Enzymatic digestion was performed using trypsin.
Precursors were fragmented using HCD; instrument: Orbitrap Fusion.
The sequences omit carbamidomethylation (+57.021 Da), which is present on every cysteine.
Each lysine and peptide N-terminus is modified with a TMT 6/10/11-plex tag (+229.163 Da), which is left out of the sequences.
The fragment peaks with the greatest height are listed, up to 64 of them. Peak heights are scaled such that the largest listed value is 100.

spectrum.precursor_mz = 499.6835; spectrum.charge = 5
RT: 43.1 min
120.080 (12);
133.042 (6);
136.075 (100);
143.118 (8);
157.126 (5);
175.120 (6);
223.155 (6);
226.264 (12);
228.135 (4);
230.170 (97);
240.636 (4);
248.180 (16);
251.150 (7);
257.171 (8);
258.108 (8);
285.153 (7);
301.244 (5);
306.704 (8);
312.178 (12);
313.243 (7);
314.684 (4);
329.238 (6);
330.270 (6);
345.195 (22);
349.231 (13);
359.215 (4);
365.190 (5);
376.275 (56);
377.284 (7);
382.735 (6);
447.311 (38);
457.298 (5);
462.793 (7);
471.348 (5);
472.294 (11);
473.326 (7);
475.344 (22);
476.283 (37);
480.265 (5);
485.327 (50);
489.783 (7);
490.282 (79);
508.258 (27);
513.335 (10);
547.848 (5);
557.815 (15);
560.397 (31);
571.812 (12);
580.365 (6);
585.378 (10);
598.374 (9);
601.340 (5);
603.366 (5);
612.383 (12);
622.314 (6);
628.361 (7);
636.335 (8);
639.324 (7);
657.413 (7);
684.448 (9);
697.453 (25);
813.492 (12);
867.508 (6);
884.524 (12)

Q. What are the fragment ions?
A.
ion	m/z
y1 +K	376.275
y2 +A	447.311
y3 +L	560.397
y4 +H	697.453
y4^2	349.231
y6^2 +NI	462.793
y8^2 +GI	547.848
b1 +D	345.195
b2 +Y	508.258
b4^2 +NK	490.282
b5^2 +Y	571.812
b6^2 +E	636.335
y9-H2O^2	603.366
a2	480.265
int(IH-CO)	223.155
int(IN)	228.135
int(IH)	251.150
int(GIN)	285.153
int(NIH)	365.190
immonium Y	136.075
whole tag	230.170

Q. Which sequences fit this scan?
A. DYNKYEEGINIHLAK (prob. 99%)

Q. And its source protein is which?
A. Cleavage stimulation factor subunit 3 (CSTF3, Q12996), residues 189 to 203.

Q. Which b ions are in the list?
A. b1, b2, b4, b5 and b6.